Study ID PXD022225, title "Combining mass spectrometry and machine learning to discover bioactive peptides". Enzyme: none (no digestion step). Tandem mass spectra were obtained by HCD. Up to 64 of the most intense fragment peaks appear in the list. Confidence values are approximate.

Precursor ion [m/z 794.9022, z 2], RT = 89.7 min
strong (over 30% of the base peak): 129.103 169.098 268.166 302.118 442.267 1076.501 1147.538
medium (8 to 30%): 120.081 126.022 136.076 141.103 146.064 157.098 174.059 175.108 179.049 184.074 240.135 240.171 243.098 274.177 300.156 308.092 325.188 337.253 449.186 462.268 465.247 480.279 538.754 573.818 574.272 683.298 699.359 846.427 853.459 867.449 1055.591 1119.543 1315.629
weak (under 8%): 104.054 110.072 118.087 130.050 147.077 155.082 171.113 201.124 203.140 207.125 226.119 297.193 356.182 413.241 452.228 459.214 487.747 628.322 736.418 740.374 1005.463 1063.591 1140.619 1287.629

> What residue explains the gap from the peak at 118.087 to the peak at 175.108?
With a residue mass of 57.021, glycine (G) matches the gap of 57.021.

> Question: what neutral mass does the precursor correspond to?
First m/z − 1.00728, then × 2: 1587.790 Da.

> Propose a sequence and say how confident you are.
[Acetyl]-MQFPHPGPAAAPAVGV (near certain)

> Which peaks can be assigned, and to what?
104.054 is imm. M | 110.072 is imm. H | 118.087 is y(1) | 120.081 is imm. F | 141.103 is internal-PA-CO | 146.064 is a(1) | 155.082 is internal-PG | 157.098 is y(2)-H2O | 169.098 is internal-PA | 171.113 is internal-AV | 174.059 is b(1) | 175.108 is y(2) | 226.119 is internal-GPA | 240.135 is internal-PAA | 268.166 is internal-PAV | 274.177 is y(3) | 302.118 is b(2) | 325.188 is internal-PAVG | 442.267 is y(5) | 449.186 is b(3) | 465.247 is internal-PGPAAA | 538.754 is b(10)++ | 574.272 is b(11)++ | 683.298 is b(5) | 1005.463 is b(9) | 1076.501 is b(10) | 1119.543 is a(11) | 1140.619 is y(13) | 1147.538 is b(11) | 1287.629 is a(13) | 1315.629 is b(13)

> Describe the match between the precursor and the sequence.
The m/z should be 794.9007 in theory, so the error is +1.9 ppm.

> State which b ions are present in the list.
b1, b2, b3, b5, b9, b10, b11 and b13.

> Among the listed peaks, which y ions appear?
y1, y2, y3, y5 and y13.

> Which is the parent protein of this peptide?
Hematopoietically-expressed homeobox protein Hhex (Hhex, P43120), residues 1 to 16.